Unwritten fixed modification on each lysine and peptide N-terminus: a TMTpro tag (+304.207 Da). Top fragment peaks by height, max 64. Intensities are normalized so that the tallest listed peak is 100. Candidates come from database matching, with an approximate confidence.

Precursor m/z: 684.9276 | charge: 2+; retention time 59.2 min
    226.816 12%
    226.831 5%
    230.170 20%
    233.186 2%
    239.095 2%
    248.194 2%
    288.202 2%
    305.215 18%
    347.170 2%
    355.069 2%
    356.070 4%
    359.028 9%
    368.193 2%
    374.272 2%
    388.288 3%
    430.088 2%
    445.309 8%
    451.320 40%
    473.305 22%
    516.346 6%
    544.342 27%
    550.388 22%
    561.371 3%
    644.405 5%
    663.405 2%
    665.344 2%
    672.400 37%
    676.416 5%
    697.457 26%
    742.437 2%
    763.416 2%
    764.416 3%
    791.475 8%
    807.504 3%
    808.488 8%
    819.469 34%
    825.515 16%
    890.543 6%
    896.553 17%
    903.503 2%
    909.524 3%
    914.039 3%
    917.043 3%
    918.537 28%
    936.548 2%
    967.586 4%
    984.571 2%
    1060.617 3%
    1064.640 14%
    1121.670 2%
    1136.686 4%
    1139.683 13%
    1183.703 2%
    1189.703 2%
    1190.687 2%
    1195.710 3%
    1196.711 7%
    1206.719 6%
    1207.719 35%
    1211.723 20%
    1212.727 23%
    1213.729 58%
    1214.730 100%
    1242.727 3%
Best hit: PAAQFVK [99%]
Mods: only the fixed ones | Precursor mass error: -1.1 ppm | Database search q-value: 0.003 | Neutral mass: 1367.841 Da
Labelled peaks:
451.320	y1
672.400	b4
819.469	b5
918.537	b6
544.342	b3
697.457	y3
550.388	y2
473.305	b2
305.215	intact tag
896.553	y5
825.515	y4
445.309	a2
791.475	a5
808.488	y4-NH3
516.346	a3
890.543	a6
644.405	a4
676.416	prec-NH3++
967.586	y6
807.504	y4-H2O
347.170	internal AQF
374.272	a1

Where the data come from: The proteins were cleaved with trypsin. The spectra were recorded on Orbitrap Fusion Lumos.